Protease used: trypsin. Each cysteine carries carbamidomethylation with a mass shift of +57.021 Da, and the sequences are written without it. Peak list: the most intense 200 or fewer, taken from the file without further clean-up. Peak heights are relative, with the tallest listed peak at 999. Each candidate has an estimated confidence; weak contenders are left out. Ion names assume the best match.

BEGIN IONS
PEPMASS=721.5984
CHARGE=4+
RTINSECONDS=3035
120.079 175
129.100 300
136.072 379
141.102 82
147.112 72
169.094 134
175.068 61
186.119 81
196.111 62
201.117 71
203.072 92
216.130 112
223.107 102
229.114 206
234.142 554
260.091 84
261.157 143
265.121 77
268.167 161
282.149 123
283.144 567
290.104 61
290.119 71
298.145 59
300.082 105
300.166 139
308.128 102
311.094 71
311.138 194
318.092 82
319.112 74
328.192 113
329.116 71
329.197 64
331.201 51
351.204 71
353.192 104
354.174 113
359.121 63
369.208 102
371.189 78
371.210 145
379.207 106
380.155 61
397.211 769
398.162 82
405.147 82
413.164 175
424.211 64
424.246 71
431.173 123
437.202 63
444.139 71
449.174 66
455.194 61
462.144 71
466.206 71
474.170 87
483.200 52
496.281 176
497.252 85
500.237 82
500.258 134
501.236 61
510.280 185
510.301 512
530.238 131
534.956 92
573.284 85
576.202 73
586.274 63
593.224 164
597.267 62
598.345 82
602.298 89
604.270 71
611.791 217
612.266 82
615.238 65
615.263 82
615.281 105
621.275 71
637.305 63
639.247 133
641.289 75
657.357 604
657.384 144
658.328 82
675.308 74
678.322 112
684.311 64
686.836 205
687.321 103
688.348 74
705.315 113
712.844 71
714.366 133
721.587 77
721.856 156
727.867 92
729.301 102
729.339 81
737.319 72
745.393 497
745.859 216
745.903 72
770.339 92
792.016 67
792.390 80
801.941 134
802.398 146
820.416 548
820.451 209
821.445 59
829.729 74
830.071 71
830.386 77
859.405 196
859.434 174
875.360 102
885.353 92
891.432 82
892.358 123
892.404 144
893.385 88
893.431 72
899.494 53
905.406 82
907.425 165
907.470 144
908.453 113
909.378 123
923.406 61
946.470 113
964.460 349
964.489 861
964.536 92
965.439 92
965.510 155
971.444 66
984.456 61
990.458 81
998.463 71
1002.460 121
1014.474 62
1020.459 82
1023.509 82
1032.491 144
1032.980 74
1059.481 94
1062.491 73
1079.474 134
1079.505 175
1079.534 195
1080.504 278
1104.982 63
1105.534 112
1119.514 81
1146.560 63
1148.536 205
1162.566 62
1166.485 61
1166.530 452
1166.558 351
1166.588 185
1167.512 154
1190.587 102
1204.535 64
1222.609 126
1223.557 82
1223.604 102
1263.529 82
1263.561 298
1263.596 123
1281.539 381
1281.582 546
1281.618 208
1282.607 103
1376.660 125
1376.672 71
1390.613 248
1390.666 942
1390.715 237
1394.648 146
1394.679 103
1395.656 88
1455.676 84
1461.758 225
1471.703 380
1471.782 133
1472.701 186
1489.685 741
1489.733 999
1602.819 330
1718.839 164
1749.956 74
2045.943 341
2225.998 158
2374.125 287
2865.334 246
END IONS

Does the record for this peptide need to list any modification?
No, none to report.

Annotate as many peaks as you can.
y1+	147.112
y2+	234.142
y3+	397.211
y4+	510.301
y5+	657.357
y6+	820.416
y7+	907.470
y8+	964.489
y9+	1079.505
y10+	1166.530
y11+	1281.582
y11++	641.289
y12+	1394.648
b3+	300.166
b4+	371.210
b5+	500.258
b6+	615.281
b9+	1020.459
b11++	611.791
b13+	1390.666
b14+	1489.733
b14+++	497.252
b15+	1602.819
b16++	859.434
b16+++	573.284
b17+++	602.298
b20++	1032.491
b22+	2374.125
b23+++	829.729
y2-H2O+	216.130
y6-H2O+	802.398
y8-H2O+	946.470
y9-NH3+	1062.491
y10-H2O+	1148.536
y11-H2O+	1263.561
y12-H2O+	1376.660
b3-NH3+	283.144
b4-H2O+	353.192
b4-NH3+	354.174
b6-H2O+	597.267
b8-NH3+	875.360
b9-H2O+	1002.460
b13-H2O++	686.836
b13-NH3++	687.321
b14-H2O+	1471.703
b20-H2O+	2045.943
internal SDG	260.091
internal PAV	268.167
internal GSY	308.128
internal YF	311.138
internal KTT	331.201
internal EDN	359.121
internal GSYF	455.194
internal PAVLD	496.281
F immonium	120.079
y12+ iso1	1395.656
b14-H2O+ iso1	1472.701

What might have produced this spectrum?
1) NGKAEDNYKTTPAVLDSDGSYFLYSK, firm, 99%

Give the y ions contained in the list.
y1, y2, y3, y4, y5, y6, y7, y8, y9, y10, y11 and y12.

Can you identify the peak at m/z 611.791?
m/z 611.791: b11++, the first 11 residues (NGKAEDNYKTT), charge 2+.

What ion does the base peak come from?
The identity of the m/z 1489.733 peak is b14+: the first 14 residues (NGKAEDNYKTTPAV), charge 1+.

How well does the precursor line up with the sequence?
+1.2 ppm, based on a calculated m/z of 721.5975.